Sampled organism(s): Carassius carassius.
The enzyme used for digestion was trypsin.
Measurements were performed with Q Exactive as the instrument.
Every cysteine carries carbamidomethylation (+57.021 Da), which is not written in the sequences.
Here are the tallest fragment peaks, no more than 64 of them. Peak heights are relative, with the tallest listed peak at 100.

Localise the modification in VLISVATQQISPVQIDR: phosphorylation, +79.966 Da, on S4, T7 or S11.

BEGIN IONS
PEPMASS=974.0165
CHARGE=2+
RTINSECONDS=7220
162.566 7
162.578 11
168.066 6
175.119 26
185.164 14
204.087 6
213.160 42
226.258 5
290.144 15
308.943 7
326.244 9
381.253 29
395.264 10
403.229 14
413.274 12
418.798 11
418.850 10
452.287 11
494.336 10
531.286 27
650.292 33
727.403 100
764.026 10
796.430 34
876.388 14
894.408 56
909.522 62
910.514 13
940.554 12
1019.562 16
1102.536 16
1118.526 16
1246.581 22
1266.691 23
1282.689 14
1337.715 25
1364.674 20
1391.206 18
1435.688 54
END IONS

A modification at S11 accounts for y(7) at 894.408 and b(9) at 940.554, whereas one at T7 does not. The signal assigned to y(7) at 894.408, y(11) at 1364.674 and y(12) at 1435.688 is compatible with S11 and not with S4. The site is S11, that is, VLISVATQQIS(ph)PVQIDR.

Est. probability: 99%
Identified fragments: 175.119: y(1), 185.164: a(2), 213.160: b(2), 290.144: y(2), 326.244: b(3), 395.264: b(4)-H2O, 403.229: y(3), 413.274: b(4), 494.336: b(5)-H2O, 531.286: y(4), 727.403: y(6), 796.430: y(7)-H3PO4, 876.388: y(7)-H2O, 894.408: y(7), 909.522: y(8)-H3PO4, 940.554: b(9), 1118.526: y(9)-NH3, 1246.581: y(10)-NH3, 1266.691: y(11)-H3PO4, 1337.715: y(12)-H3PO4, 1364.674: y(11), 1435.688: y(12)